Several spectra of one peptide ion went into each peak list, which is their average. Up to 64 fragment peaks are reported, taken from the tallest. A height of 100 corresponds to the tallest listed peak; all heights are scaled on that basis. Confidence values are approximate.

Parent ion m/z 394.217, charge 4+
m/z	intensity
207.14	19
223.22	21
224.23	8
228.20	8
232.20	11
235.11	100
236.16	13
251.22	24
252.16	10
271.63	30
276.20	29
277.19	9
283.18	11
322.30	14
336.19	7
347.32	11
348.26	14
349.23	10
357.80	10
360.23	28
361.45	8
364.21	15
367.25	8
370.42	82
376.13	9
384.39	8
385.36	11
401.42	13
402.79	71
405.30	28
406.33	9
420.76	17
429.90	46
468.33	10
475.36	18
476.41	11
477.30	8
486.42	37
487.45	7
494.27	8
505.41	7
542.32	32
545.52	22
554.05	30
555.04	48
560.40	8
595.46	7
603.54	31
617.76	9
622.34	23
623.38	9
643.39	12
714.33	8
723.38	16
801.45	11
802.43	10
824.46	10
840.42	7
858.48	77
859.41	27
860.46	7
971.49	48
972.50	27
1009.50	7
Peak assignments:
271.63: y4²⁺
276.20: y2
322.30: y5²⁺
357.80: y6²⁺
370.42: y10³⁺
401.42: y7²⁺
402.79: y11³⁺
405.30: y3
406.33: y3+i
429.90: y8²⁺
486.42: y9²⁺
542.32: y4
555.04: y10²⁺
603.54: y11²⁺
643.39: y5
714.33: y6
801.45: y7
840.42: y8-H2O
858.48: y8
859.41: y8+i
971.49: y9
972.50: y9+i
Top candidate: VVAVPHIGSATHETR (confident)
Mods: none
Elemental formula: C68H112N22O21
Calculated monoisotopic mass: 1572.8372 Da
Backbone bonds with an ion: 10 of 14
Source protein: Glyoxylate/hydroxypyruvate reductase B (ghrB, P37666)
Protein's organism: Escherichia coli

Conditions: The sample was taken from Escherichia coli. Fragmented using HCD. Fragments were measured at unit resolution, so match them within 0.5 m/z.